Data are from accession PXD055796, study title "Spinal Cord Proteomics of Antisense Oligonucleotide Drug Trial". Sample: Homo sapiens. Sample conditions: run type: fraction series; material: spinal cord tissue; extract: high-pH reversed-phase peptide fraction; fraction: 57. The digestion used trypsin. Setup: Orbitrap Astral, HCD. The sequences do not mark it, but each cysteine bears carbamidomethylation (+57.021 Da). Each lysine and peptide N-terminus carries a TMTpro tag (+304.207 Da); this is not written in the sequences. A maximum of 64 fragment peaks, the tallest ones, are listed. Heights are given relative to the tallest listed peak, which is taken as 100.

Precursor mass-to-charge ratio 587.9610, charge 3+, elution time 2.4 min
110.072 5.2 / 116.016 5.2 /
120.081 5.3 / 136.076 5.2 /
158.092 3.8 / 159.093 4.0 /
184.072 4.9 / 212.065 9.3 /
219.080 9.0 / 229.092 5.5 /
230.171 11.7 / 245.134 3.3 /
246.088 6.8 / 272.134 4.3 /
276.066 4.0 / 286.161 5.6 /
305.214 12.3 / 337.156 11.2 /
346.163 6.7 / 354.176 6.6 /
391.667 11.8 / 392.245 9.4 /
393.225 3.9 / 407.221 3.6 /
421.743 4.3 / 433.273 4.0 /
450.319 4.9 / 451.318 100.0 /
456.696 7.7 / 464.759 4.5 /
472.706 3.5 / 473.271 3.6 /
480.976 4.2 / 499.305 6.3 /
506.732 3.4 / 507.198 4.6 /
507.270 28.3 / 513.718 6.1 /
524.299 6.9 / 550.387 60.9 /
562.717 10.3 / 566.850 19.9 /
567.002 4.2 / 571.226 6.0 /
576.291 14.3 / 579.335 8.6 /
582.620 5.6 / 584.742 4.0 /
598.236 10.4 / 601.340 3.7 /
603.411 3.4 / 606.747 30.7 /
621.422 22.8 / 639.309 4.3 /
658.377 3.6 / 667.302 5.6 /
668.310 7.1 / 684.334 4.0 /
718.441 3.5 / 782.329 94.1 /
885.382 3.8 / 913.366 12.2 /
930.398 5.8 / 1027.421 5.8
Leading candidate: SDCDMNNAVK (very high)
Monoisotopic mass: 1760.8683 Da
Error: -4.0 ppm
Bonds covered: 8 of 9
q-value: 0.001
Protein's organism: Homo sapiens
Cleavage: one end was not made by the enzyme
Order not fixed by the main ion series: none
Peaks accounted for:
internal NN: 229.09
internal MN: 246.09
internal DC: 276.07
intact tag: 305.21
b1: 392.25
y1: 451.32
b2: 507.27
y2: 550.39
y3-H2O: 603.41
y3: 621.42
a3: 639.31
b3: 667.30
y4-NH3: 718.44
b4: 782.33
b5: 913.37